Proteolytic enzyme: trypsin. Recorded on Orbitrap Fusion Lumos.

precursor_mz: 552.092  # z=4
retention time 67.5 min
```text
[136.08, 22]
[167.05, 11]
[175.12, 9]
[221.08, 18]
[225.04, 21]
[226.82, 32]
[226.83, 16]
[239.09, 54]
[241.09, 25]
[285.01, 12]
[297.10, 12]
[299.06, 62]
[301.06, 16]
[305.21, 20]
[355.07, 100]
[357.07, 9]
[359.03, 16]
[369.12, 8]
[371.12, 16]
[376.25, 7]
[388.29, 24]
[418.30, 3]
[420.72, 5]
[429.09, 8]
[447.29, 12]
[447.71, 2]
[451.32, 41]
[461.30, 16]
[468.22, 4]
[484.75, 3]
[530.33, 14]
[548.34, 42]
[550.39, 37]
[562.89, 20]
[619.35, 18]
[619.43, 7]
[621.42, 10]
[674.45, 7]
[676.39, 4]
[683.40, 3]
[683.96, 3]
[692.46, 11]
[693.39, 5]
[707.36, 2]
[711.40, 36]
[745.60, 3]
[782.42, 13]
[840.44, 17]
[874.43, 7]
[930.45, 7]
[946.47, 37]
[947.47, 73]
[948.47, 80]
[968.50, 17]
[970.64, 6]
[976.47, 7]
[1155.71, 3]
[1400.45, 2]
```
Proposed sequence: [TMTpro]-AATYEQIK[TMTpro]AAVK[TMTpro]
Conf.: 99%
Alternatives: none
Mods: a TMTpro tag on the N-terminus, a TMTpro tag on K8 and a TMTpro tag on K12
Intensity explained: 30%
Backbone bonds with an ion: 11 of 11
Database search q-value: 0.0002
Observed mass: 2204.339 Da
Residues the ladder does not order: none
Assigned peaks:
ion	m/z
b3	548.34
y1	451.32
y2	550.39
b4	711.40
Imm-Y	136.08
y5++	562.89
whole tag	305.21
b6	968.50
b5	840.44
b3-H2O	530.33
b2	447.29
y4	692.46
y3	621.42
y4-H2O	674.45
b1	376.25
y6++	619.43
b4-H2O	693.39